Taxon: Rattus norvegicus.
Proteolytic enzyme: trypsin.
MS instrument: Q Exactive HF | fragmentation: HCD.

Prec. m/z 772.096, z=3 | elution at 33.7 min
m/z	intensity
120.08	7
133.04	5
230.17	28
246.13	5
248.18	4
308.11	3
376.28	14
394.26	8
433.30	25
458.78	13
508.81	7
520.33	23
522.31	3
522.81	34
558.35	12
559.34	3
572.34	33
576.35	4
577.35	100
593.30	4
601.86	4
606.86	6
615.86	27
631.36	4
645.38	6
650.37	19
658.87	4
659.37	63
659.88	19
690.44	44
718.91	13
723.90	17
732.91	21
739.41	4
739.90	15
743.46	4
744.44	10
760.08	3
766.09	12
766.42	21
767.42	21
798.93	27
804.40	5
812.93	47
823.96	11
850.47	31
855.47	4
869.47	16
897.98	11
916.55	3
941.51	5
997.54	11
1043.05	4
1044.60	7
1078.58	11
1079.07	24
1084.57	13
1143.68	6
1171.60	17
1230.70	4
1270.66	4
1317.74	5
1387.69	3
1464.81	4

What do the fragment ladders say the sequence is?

The precursor at m/z 772.096 with charge 3+ has a neutral mass of 2313.266 Da.

y series (read from the C-terminus; start 19.018, water plus a proton):
y1 376.28: +357.26 = K(+229.16)
y2 433.30: +57.02 = G
y3 520.33: +87.03 = S
y4 577.35: +57.02 = G
y5 690.44: +113.09 = L/I
y6 850.47: +160.03 = C(+57.02)
y7 997.54: +147.07 = F
y8 1084.57: +87.03 = S
y9 1171.60: +87.03 = S
y10 1270.66: +99.06 = V
Whole peptide (MH+) minus the last y ion: 1043.61 = an unassigned stretch

The b ions, taken from the N-terminus, build up from a proton (1.007):
b(n) 916.55: +915.54 = an unassigned stretch
b(n) 1044.60: +128.05 = Q
b(n) 1143.68: +99.08 = V
b(n) 1230.70: +87.02 = S
b(n) 1317.74: +87.04 = S
b(n) 1464.81: +147.07 = F

Partial sequence: [915.54]QVSSFC(cam)LGSGK(tmt). L = Leu or Ile.

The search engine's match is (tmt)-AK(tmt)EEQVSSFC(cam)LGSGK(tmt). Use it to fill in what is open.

915.54 = (tmt)-AK(tmt)EE (calculated 915.543)
The peptide's calculated mass is 2313.261 Da.

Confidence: 99%
Fragment assignments: y1 = 376.28, y2 = 433.30, y3 = 520.33, y4 = 577.35, y5 = 690.44, y6 = 850.47, y7 = 997.54, y8 = 1084.57, y9 = 1171.60, y10 = 1270.66, b3^2 = 394.26, b4 = 916.55, b4^2 = 458.78, b5 = 1044.60, b5^2 = 522.81, b6 = 1143.68, b6^2 = 572.34, b7 = 1230.70, b7^2 = 615.86, b8 = 1317.74, b9 = 1464.81, b9^2 = 732.91, b10^2 = 812.93, b11^2 = 869.47, b12^2 = 897.98, y4-H2O = 559.34, b7-H2O^2 = 606.86, b8-H2O^2 = 650.37, b9-H2O^2 = 723.90, precursor-H2O^3 = 766.09, precursor-NH3^3 = 766.42, int(FC(cam)) = 308.11, imm(F) = 120.08, imm(C(cam)) = 133.04, tag ion = 230.17